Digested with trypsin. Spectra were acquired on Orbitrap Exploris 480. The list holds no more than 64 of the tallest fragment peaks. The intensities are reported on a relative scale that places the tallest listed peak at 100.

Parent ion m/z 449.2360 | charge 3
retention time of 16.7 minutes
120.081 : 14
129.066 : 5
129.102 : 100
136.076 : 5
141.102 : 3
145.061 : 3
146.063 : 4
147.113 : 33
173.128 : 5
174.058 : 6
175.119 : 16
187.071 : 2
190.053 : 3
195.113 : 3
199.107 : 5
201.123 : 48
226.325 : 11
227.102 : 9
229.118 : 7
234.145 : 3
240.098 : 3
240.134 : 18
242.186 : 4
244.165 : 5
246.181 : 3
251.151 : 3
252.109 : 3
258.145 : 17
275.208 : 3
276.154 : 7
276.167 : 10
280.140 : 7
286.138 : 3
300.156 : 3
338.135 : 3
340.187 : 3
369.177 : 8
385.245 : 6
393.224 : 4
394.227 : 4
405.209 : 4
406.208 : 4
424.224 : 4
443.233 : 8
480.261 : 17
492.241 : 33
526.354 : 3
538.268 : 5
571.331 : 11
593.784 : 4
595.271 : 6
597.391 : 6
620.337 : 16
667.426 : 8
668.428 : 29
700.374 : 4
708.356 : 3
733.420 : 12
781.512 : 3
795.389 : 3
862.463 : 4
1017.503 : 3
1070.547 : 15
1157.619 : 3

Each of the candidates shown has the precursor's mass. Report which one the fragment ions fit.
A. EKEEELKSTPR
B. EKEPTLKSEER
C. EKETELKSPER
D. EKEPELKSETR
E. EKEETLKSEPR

Candidate D, EKEPELKSETR.

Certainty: 0.99
Ion assignments: 175.12 = y1+, 276.17 = y2+, 405.21 = y3+, 492.24 = y4+, 620.34 = y5+, 733.42 = y6+, 862.46 = y7+, 480.26 = y8++, 258.15 = b2+, 240.13 = b2-H2O+, 369.18 = b3-H2O+, 595.27 = b5-H2O+, 708.36 = b6-H2O+, 443.23 = prec-H2O+++, 340.19 = internal PEL